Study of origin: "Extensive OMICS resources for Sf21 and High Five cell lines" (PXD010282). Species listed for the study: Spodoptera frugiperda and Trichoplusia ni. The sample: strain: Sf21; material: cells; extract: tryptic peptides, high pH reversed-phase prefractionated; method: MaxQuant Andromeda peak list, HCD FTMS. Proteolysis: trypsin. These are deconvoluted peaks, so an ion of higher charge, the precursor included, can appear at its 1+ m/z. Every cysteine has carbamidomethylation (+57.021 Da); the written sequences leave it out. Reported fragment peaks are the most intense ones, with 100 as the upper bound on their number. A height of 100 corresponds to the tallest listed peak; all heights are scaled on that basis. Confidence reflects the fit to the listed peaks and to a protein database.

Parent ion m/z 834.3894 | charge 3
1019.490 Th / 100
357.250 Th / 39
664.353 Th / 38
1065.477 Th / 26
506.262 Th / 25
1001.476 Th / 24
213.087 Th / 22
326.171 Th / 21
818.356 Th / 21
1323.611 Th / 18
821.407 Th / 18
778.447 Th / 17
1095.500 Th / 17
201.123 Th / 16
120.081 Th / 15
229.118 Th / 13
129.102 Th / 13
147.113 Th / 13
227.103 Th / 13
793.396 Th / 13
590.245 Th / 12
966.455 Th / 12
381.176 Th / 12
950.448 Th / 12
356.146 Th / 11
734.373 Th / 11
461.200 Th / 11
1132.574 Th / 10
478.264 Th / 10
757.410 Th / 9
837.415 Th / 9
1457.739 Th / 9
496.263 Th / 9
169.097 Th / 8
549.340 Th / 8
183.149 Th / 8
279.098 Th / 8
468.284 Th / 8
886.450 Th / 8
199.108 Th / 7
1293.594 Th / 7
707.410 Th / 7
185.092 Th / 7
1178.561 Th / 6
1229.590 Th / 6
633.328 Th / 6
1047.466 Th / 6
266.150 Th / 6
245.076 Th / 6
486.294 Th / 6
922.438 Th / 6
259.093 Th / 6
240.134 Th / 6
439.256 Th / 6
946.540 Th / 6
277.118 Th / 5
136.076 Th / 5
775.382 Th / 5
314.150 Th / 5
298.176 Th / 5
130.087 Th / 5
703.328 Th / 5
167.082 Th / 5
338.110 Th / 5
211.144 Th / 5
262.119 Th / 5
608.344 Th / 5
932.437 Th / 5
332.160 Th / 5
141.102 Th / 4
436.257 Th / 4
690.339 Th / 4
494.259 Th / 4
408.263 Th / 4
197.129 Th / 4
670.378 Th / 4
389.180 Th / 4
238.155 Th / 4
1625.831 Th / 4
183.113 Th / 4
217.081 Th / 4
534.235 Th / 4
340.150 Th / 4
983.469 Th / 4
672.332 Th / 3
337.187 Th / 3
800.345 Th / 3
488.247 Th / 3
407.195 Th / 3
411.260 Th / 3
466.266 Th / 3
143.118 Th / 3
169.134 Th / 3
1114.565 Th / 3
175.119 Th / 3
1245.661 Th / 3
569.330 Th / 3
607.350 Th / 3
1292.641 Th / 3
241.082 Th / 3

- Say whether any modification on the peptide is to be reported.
  Yes, this peptide has oxidation on M17.

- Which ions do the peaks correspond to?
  [(147.113, "y1"), (357.250, "y3"), (486.294, "y4"), (633.328, "y5"), (734.373, "y6"), (821.407, "y7"), (950.448, "y8"), (1065.477, "y9"), (1178.561, "y10"), (1293.594, "y11"), (407.195, "b3"), (506.262, "b4"), (837.415, "b7"), (966.455, "b8"), (1095.500, "b9"), (1323.611, "b11"), (129.102, "y1-H2O"), (130.087, "y1-NH3"), (468.284, "y4-H2O"), (569.330, "y5-CH4SO"), (670.378, "y6-CH4SO"), (757.410, "y7-CH4SO"), (886.450, "y8-CH4SO"), (932.437, "y8-H2O"), (1001.476, "y9-CH4SO"), (1047.466, "y9-H2O"), (1114.565, "y10-CH4SO"), (1229.590, "y11-CH4SO"), (389.180, "b3-H2O"), (488.247, "b4-H2O"), (672.332, "b6-H2O"), (478.264, "a4"), (314.150, "int. PSF-H2O"), (332.160, "int. PSF"), (461.200, "int. PSFE"), (590.245, "int. PSFEE"), (703.328, "int. PSFEEL"), (120.081, "immonium F"), (136.076, "immonium Y")]

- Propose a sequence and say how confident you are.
  KYDVPSFEELDIDESTM[Oxidation]EPLK [very strong, 99%]